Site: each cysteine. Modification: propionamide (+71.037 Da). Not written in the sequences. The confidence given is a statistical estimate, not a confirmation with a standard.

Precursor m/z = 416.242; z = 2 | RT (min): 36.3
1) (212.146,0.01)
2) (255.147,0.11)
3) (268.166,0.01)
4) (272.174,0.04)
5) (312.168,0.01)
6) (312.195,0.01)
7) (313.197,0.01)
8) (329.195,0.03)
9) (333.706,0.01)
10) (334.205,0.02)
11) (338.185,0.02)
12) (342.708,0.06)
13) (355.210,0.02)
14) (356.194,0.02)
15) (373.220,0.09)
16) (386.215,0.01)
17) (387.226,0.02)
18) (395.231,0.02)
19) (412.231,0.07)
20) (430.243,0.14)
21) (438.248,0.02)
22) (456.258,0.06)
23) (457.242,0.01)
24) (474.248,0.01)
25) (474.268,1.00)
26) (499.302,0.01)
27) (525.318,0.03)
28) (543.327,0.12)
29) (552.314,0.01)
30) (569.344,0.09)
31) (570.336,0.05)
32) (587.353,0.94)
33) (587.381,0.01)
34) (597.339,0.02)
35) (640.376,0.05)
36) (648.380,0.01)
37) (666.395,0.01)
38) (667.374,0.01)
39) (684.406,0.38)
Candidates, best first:
1) FPITTPR, 99%
Modifications: none
Molecular formula: C39H62N10O10
Theoretical neutral mass: 830.4650 Da
From protein: Hyaluronan and proteoglycan link protein 2 (HAPLN2, Q9GZV7)
Species: Homo sapiens
Order taken from the database: P6-R7
Fragment matches:
  474.268 y4
  587.353 y5
  684.406 y6
  255.147 y2-NH3
  373.220 y3
  569.344 y5-H2O
  456.258 y4-H2O
  342.708 y6 2+
  272.174 y2
  356.194 y3-NH3
  355.210 y3-H2O
  667.374 y6-NH3
  666.395 y6-H2O
  312.195 internal PIT
  457.242 y4-NH3

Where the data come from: The sample originates from Homo sapiens. Experimental condition: material: cerebral cortex; clinical group: Alzheimer disease; extract: sarkosyl-insoluble fraction. Protease: trypsin. The experiment used timsTOF Pro as its mass spectrometer.